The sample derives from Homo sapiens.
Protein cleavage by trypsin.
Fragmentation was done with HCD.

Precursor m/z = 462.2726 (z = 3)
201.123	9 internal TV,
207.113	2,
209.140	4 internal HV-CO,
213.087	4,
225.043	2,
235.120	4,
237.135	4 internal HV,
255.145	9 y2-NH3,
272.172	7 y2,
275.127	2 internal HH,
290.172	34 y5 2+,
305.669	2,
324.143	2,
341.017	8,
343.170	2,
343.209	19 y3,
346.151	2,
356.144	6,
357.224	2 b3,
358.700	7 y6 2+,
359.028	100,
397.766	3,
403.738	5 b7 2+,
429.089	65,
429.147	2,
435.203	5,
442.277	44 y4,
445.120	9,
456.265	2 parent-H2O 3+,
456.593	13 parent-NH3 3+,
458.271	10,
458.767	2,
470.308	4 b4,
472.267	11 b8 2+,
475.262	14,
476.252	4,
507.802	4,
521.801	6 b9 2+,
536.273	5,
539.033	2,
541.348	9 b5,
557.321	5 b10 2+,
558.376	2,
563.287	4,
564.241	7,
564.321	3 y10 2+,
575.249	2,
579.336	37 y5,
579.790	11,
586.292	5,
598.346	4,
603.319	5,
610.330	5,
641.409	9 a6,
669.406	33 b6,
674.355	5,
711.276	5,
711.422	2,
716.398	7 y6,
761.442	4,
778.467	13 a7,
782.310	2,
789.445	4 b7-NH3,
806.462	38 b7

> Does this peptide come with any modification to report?
Nope.

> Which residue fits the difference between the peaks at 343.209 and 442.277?
Spacing 99.068 -> valine (V), residue mass 99.068.

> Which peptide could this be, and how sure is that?
1. RTVIAQHHVAPR, confident

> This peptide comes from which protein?
F-box only protein 50 (NCCRP1, Q6ZVX7), residues 206 to 217.

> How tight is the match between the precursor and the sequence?
A theoretical m/z of 462.2689 puts the error at +8.1 ppm.